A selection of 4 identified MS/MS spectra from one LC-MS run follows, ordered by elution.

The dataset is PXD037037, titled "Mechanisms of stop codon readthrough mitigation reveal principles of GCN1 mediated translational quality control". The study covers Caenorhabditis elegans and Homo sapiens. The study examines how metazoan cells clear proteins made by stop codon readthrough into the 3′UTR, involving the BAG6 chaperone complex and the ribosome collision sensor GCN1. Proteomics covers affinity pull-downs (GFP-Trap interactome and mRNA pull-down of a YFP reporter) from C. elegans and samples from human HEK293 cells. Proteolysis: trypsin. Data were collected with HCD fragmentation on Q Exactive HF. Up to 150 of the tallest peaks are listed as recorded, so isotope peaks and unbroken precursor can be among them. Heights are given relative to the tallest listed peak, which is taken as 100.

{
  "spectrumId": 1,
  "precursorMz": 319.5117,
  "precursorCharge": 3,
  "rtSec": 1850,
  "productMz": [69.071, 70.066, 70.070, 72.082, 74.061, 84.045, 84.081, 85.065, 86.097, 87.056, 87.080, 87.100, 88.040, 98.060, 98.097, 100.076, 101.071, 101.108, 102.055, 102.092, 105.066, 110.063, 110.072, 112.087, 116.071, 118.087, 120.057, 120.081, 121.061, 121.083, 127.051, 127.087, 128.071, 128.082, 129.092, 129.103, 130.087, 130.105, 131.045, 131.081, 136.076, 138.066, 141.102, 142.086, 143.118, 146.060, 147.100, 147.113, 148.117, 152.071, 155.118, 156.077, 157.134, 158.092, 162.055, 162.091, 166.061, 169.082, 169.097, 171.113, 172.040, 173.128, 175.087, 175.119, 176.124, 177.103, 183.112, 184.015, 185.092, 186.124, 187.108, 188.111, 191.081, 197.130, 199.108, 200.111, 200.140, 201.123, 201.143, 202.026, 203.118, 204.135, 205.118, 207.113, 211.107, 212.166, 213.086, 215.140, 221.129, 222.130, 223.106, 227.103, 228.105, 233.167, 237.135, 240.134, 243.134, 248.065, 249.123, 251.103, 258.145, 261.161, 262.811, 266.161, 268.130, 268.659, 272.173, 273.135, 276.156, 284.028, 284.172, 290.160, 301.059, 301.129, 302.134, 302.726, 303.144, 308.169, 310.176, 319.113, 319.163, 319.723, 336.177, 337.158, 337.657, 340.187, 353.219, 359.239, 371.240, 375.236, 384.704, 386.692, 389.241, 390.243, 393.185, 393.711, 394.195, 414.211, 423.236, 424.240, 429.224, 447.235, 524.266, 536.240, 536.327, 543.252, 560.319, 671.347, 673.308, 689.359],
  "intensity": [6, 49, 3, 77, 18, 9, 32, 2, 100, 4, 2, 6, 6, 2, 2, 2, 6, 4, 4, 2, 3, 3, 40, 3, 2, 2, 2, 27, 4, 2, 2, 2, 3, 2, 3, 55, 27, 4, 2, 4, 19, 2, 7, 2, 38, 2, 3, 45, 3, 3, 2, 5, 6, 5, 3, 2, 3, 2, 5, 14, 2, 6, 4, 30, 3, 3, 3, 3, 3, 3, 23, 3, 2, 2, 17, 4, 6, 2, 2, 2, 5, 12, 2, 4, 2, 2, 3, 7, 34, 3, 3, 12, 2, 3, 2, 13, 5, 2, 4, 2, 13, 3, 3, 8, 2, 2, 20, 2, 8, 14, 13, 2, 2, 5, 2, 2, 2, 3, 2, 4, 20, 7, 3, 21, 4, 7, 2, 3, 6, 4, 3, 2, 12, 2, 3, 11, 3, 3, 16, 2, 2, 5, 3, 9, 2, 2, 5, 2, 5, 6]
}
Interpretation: VAPELYHK
Probability correct: 0.99
Interpreted peaks: 147.113 = y1 | 74.061 = y1^2 | 284.172 = y2 | 447.235 = y3 | 560.319 = y4 | 689.359 = y5 | 393.711 = y6^2 | 262.811 = y6^3 | 171.113 = b2 | 129.103 = y1-H2O | 130.087 = y1-NH3 | 266.161 = y2-H2O | 429.224 = y3-H2O | 671.347 = y5-H2O | 336.177 = y5-H2O^2 | 384.704 = y6-H2O^2 | 143.118 = a2 | 141.102 = int. AP-CO | 169.097 = int. AP | 199.108 = int. PE-CO | 215.140 = int. EL-CO | 227.103 = int. PE | 243.134 = int. EL | 273.135 = int. YH-CO | 301.129 = int. YH | 340.187 = int. PEL | 414.211 = int. LYH | 543.252 = int. ELYH | 70.066 = imm P | 72.082 = imm V | 84.045 = imm E-H2O | 84.081 = imm K-NH3 | 86.097 = imm L/I | 101.108 = imm K | 102.055 = imm E | 110.072 = imm H | 136.076 = imm Y | 87.100 = imm L/I 13C | 130.105 = y1-H2O 13C | 148.117 = y1 13C | 200.111 = int. PE-CO 13C | 228.105 = int. PE 13C | 302.134 = int. YH 13C

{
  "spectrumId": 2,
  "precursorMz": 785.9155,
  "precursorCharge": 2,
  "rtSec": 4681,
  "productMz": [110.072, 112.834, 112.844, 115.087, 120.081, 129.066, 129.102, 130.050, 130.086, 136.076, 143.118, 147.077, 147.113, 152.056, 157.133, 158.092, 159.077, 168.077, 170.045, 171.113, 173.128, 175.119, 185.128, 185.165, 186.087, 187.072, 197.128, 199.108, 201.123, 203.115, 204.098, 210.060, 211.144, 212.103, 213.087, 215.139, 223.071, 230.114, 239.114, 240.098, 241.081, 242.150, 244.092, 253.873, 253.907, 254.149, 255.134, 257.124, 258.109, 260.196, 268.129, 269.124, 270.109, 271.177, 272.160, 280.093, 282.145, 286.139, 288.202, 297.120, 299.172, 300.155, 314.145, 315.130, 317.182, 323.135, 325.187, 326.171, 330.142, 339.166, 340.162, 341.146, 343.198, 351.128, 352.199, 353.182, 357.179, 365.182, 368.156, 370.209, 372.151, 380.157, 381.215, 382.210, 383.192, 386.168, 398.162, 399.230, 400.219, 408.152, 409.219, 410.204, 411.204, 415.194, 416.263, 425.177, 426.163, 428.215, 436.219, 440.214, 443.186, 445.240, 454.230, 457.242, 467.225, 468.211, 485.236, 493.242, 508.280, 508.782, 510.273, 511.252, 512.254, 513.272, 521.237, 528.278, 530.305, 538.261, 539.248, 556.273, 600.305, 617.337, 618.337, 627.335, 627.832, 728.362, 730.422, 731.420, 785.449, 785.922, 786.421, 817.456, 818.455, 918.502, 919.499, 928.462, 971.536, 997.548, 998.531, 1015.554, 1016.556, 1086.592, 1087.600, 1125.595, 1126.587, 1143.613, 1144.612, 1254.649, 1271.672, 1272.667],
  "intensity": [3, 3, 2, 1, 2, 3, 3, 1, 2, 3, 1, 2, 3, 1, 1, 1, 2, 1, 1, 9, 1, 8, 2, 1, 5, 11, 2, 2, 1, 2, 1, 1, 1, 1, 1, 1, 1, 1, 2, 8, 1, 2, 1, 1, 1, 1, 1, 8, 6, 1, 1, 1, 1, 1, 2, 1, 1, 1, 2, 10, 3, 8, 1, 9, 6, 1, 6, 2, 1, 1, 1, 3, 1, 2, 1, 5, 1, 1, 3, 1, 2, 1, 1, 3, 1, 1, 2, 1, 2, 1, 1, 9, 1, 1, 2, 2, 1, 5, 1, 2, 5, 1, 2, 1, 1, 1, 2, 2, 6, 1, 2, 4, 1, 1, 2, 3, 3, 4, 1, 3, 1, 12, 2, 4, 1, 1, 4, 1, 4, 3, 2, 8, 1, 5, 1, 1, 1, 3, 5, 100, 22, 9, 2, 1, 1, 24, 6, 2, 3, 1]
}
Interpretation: LGEQGAPTSISNQLR
Probability correct: 0.99
Interpreted peaks: 175.119 = y1 | 288.202 = y2 | 416.263 = y3 | 530.305 = y4 | 617.337 = y5 | 730.422 = y6 | 817.456 = y7 | 918.502 = y8 | 1015.554 = y9 | 508.280 = y9^2 | 1086.592 = y10 | 1143.613 = y11 | 1271.672 = y12 | 171.113 = b2 | 300.155 = b3 | 428.215 = b4 | 485.236 = b5 | 556.273 = b6 | 158.092 = y1-NH3 | 271.177 = y2-NH3 | 600.305 = y5-NH3 | 997.548 = y9-H2O | 998.531 = y9-NH3 | 1125.595 = y11-H2O | 1254.649 = y12-NH3 | 627.335 = y12-H2O^2 | 282.145 = b3-H2O | 410.204 = b4-H2O | 467.225 = b5-H2O | 468.211 = b5-NH3 | 538.261 = b6-H2O | 539.248 = b6-NH3 | 143.118 = a2 | 272.160 = a3 | 400.219 = a4 | 457.242 = a5 | 528.278 = a6 | 129.066 = int. GA | 159.077 = int. GE-CO | 173.128 = int. SI-CO | 186.087 = int. QG | 187.072 = int. GE | 199.108 = int. PT | 201.123 = int. SI | 230.114 = int. EQ-CO | 240.098 = int. EQ-H2O | 242.150 = int. QL | 257.124 = int. QGA | 258.109 = int. EQ | 268.129 = int. PTS-H2O | 286.139 = int. PTS | 297.120 = int. GEQ-H2O | 315.130 = int. GEQ | 330.142 = int. SNQ | 357.179 = int. APTS | 372.151 = int. GEQG | 386.168 = int. EQGA | 411.204 = b4-H2O 13C | 508.782 = y9^2 13C | 618.337 = y5 13C | 627.832 = y12-H2O^2 13C | 731.420 = y6 13C | 818.455 = y7 13C | 919.499 = y8 13C | 1016.556 = y9 13C | 1087.600 = y10 13C | 1144.612 = y11 13C | 1272.667 = y12 13C

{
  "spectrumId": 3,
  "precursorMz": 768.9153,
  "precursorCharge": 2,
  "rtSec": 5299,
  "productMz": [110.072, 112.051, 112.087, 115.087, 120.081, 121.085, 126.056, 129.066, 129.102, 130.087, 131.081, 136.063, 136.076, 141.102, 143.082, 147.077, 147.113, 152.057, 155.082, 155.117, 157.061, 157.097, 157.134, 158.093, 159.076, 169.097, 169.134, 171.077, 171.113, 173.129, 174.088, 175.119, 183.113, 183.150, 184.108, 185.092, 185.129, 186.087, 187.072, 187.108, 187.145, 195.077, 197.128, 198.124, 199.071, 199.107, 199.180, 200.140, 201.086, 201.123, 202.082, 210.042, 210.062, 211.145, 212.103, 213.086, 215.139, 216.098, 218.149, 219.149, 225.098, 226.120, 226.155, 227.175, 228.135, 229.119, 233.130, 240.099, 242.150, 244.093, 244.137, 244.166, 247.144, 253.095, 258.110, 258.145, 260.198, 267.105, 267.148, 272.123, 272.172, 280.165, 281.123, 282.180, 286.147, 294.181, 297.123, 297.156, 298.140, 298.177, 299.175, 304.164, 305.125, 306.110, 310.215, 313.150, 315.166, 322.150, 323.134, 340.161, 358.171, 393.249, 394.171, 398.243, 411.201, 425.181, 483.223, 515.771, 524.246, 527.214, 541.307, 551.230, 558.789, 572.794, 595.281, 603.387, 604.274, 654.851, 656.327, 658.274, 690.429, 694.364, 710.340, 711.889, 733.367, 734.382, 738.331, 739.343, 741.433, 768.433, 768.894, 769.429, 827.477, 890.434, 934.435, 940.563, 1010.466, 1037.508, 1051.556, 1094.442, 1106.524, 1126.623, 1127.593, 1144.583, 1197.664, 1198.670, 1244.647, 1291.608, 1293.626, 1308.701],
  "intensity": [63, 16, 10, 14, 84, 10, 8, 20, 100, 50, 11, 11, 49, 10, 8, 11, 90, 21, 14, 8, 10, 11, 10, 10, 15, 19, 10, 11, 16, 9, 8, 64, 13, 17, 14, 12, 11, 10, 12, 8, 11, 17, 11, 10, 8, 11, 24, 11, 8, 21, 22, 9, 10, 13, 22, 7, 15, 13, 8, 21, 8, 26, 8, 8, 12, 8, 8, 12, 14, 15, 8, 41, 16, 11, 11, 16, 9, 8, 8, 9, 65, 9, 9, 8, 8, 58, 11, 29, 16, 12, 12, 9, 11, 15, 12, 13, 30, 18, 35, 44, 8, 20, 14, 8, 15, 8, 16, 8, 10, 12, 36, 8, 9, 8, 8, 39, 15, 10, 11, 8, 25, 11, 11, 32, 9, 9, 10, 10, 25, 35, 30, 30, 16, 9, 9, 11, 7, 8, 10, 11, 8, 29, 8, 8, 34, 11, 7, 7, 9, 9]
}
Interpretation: NPQAGELHSPIVFK
Probability correct: 0.99
Interpreted peaks: 147.113 = y1 | 294.181 = y2 | 393.249 = y3 | 603.387 = y5 | 827.477 = y7 | 940.563 = y8 | 1126.623 = y10 | 1197.664 = y11 | 711.889 = y13^2 | 212.103 = b2 | 340.161 = b3 | 411.201 = b4 | 710.340 = b7 | 934.435 = b9 | 1144.583 = b11 | 572.794 = b11^2 | 129.102 = y1-H2O | 130.087 = y1-NH3 | 1308.701 = y12-NH3 | 654.851 = y12-NH3^2 | 195.077 = b2-NH3 | 322.150 = b3-H2O | 323.134 = b3-NH3 | 394.171 = b4-NH3 | 184.108 = a2 | 240.099 = int. AGE-H2O | 258.110 = int. AGE | 280.165 = int. SPI-H2O | 297.156 = int. PQA | 298.177 = int. SPI | 310.215 = int. PIV | 483.223 = int. PQAGE | 110.072 = imm H | 120.081 = imm F | 121.085 = imm F 13C | 1198.670 = y11 13C

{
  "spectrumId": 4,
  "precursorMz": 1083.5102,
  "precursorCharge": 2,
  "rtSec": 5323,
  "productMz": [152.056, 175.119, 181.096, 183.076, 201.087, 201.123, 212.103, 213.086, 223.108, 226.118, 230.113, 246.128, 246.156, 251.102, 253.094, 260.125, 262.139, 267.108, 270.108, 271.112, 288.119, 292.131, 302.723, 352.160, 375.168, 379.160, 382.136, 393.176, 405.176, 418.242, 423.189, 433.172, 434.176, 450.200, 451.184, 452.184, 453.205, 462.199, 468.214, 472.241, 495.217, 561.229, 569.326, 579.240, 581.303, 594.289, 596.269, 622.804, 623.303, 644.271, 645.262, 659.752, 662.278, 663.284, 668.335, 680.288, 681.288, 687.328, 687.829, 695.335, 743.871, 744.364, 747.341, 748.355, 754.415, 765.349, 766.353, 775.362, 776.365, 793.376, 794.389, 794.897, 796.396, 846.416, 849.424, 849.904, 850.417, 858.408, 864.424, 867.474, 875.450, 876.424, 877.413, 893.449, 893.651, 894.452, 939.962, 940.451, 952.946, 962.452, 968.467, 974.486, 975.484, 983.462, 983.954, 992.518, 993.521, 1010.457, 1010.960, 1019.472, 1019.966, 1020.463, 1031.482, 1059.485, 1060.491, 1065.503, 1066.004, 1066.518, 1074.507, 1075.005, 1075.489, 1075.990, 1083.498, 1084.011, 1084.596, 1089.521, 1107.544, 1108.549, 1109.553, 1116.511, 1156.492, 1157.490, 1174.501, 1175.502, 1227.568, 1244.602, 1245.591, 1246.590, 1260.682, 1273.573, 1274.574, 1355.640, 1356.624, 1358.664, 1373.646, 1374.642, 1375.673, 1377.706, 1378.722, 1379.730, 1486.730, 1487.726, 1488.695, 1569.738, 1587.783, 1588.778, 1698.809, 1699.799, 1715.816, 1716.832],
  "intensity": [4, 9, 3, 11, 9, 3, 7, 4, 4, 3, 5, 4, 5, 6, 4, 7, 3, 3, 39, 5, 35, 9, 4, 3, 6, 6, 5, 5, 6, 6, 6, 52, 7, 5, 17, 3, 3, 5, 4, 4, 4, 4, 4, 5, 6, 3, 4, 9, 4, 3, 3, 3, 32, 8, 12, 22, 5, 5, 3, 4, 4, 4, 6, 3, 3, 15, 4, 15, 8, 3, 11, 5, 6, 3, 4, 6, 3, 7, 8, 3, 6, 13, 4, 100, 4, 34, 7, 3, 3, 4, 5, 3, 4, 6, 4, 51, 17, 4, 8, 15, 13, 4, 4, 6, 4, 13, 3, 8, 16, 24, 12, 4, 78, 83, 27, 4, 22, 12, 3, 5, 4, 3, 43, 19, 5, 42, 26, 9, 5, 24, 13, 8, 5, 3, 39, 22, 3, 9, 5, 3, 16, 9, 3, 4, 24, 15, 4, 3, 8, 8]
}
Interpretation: [Acetyl]-SASYQTIEHDVPQSYRDK
Probability correct: 0.99
Interpreted peaks: 262.139 = y2 | 418.242 = y3 | 581.303 = y4 | 668.335 = y5 | 796.396 = y6 | 893.449 = y7 | 992.518 = y8 | 1107.544 = y9 | 1244.602 = y10 | 622.804 = y10^2 | 1373.646 = y11 | 687.328 = y11^2 | 1486.730 = y12 | 743.871 = y12^2 | 1587.783 = y13 | 794.389 = y13^2 | 939.962 = y15^2 | 983.462 = y16^2 | 201.087 = b2 | 288.119 = b3 | 451.184 = b4 | 579.240 = b5 | 680.288 = b6 | 793.376 = b7 | 1059.485 = b9 | 1174.501 = b10 | 1273.573 = b11 | 952.946 = b16^2 | 1010.457 = b17^2 | 876.424 = y7-NH3 | 975.484 = y8-NH3 | 1089.521 = y9-H2O | 1227.568 = y10-NH3 | 1355.640 = y11-H2O | 1356.624 = y11-NH3 | 1698.809 = y14-NH3 | 849.424 = y14-H2O^2 | 849.904 = y14-NH3^2 | 183.076 = b2-H2O | 270.108 = b3-H2O | 433.172 = b4-H2O | 561.229 = b5-H2O | 662.278 = b6-H2O | 775.362 = b7-H2O | 1156.492 = b10-H2O | 260.125 = a3 | 423.189 = a4 | 1031.482 = a9 | 1074.507 = precursor-H2O^2 | 1075.005 = precursor-NH3^2 | 212.103 = int. QT-H2O | 223.108 = int. SY-CO | 226.118 = int. PQ | 230.113 = int. QT | 251.102 = int. SY | 253.094 = int. HD | 267.108 = int. EH | 292.131 = int. YQ | 352.160 = int. HDV | 375.168 = int. YQT-H2O | 379.160 = int. SYQ | 382.136 = int. EHD | 393.176 = int. YQT | 450.200 = int. ASYQ | 472.241 = int. QTIE | 495.217 = int. IEHD | 747.341 = int. PQSYRD | 271.112 = b3-H2O 13C | 434.176 = b4-H2O 13C | 452.184 = b4 13C | 623.303 = y10^2 13C | 663.284 = b6-H2O 13C | 681.288 = b6 13C | 687.829 = y11^2 13C | 776.365 = b7-H2O 13C | 794.897 = y13^2 13C | 894.452 = y7 13C | 993.521 = y8 13C | 1010.960 = b17^2 13C | 1060.491 = b9 13C | 1108.549 = y9 13C | 1109.553 = y9 13C2 | 1157.490 = b10-H2O 13C | 1175.502 = b10 13C | 1274.574 = b11 13C | 1374.642 = y11 13C | 1487.726 = y12 13C | 1588.778 = y13 13C | 1699.799 = y14-NH3 13C